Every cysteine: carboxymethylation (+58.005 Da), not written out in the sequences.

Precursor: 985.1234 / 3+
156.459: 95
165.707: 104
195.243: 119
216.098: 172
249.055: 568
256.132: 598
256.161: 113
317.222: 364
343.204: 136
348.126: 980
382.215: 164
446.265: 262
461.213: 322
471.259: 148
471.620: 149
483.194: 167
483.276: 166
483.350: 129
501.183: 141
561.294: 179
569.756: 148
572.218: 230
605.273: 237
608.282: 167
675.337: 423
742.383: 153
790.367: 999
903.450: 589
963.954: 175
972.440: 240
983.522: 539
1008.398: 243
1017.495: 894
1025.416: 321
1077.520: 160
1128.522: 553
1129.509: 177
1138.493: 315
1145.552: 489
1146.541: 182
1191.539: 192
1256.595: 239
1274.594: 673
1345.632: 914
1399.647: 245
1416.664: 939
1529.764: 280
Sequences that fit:
1) SCVLFNCAALASQIAAEQNLDNDEGLK - almost certain
Formula: C123H197N33O47S2 | Cleavages seen: 18 of 26 | Protein match: Programmed cell death 6-interacting protein (Pdcd6ip, Q9WU78) | Precursor neutral mass: 2952.348 Da
Annotated peaks: 216.098 int. SQ | 249.055 b2 | 317.222 y3 | 348.126 b3 | 446.265 y4 | 461.213 b4 | 561.294 y5 | 608.282 b5 | 675.337 y6 | 790.367 y7 | 903.450 y8 | 1008.398 b9-NH3 | 1017.495 y9 | 1025.416 b9 | 1128.522 y10-NH3 | 1138.493 b10 | 1145.552 y10 | 1191.539 b11-H2O | 1256.595 y11-H2O | 1274.594 y11 | 1345.632 y12 | 1399.647 y13-NH3 | 1416.664 y13 | 1529.764 y14

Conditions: Organism: Mus musculus. Sample details: material: CD4+ T cells. Proteins were cut into peptides with trypsin. Mass spectrometer: Orbitrap Fusion.